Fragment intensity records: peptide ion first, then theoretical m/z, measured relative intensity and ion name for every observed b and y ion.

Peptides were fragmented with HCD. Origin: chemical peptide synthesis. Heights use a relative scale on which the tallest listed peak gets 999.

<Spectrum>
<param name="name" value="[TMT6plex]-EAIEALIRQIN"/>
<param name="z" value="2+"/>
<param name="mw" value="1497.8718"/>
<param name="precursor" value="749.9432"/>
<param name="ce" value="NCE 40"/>
<masses>133.061 246.145 359.213 374.203 430.250 530.305 543.334 563.345 627.374 643.389 672.377 683.916 743.414 756.473 827.510 856.498 956.552 969.582 1069.636 1125.683 1140.674 1253.741</masses>
<heights>50 10 759 20 659 110 360 380 140 80 679 90 999 60 290 739 170 160 100 20 210 30</heights>
<ion>"y1" "y2" "b1" "y3" "b2" "y4" "b3" "b8++" "b9++" "y5" "b4" "b10++" "b5" "y6" "y7" "b6" "y8" "b7" "y9" "b8" "y10" "b9"</ion>
</Spectrum>

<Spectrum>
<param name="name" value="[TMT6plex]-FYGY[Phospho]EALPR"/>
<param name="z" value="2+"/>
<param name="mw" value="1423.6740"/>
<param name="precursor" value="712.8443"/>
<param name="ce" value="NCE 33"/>
<masses>175.119 272.172 377.239 385.256 456.293 540.302 585.336 597.323 828.365 840.353 885.387 969.396 1040.433 1048.450 1153.517 1250.570</masses>
<heights>150 999 280 110 210 130 20 60 10 60 110 190 320 190 450 50</heights>
<ion>"y1" "y2" "b1" "y3" "y4" "b2" "y5" "b3" "y6" "b4" "y7" "b5" "b6" "y8" "b7" "b8"</ion>
</Spectrum>

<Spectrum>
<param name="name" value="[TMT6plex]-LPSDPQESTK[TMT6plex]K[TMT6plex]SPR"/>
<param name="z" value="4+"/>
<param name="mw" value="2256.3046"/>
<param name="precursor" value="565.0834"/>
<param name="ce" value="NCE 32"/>
<masses>343.254 421.271 539.323 631.403 639.026 642.366 695.925 759.954 808.480</masses>
<heights>50 20 999 10 60 360 30 10 10</heights>
<ion>"b1" "y7+++" "y10+++" "y7++" "y13+++" "b4" "y8++" "y9++" "y10++"</ion>
</Spectrum>

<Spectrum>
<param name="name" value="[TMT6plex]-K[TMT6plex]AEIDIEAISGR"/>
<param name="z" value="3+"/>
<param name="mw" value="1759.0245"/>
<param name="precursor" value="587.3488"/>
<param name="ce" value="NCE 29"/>
<masses>175.119 232.140 294.218 319.172 329.736 394.258 432.257 450.800 503.294 508.313 564.855 629.376 632.336 664.895 721.437 745.420 764.953 793.464 860.447 973.531 1102.574 1173.611</masses>
<heights>80 10 70 40 50 460 30 150 200 999 180 509 130 430 190 340 60 70 120 110 20 20</heights>
<ion>"y1" "y2" "b1++" "y3" "b2++" "b3++" "y4" "b4++" "y5" "b5++" "b6++" "b7++" "y6" "b8++" "b9++" "y7" "b10++" "b11++" "y8" "y9" "y10" "y11"</ion>
</Spectrum>

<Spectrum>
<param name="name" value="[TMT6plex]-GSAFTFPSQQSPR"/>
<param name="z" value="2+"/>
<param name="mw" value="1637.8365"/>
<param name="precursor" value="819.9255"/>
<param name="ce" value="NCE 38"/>
<masses>175.119 272.172 287.192 359.204 374.224 445.261 487.262 592.329 615.321 693.377 702.353 799.406 840.445 946.474 1024.530 1047.522 1152.589 1194.590 1265.627 1352.659</masses>
<heights>260 370 290 170 470 500 100 669 50 879 70 709 999 320 150 310 70 240 120 150</heights>
<ion>"y1" "y2" "b1" "y3" "b2" "b3" "y4" "b4" "y5" "b5" "y6" "y7" "b6" "y8" "b8" "y9" "b9" "y10" "y11" "y12"</ion>
</Spectrum>

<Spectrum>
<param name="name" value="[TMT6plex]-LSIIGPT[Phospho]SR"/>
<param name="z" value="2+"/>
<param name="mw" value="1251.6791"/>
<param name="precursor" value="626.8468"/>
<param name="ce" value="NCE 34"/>
<masses>175.119 262.151 343.254 430.286 543.370 597.239 656.454 713.476</masses>
<heights>420 999 569 320 559 40 669 539</heights>
<ion>"y1" "y2" "b1" "b2" "b3" "y5" "b4" "b5"</ion>
</Spectrum>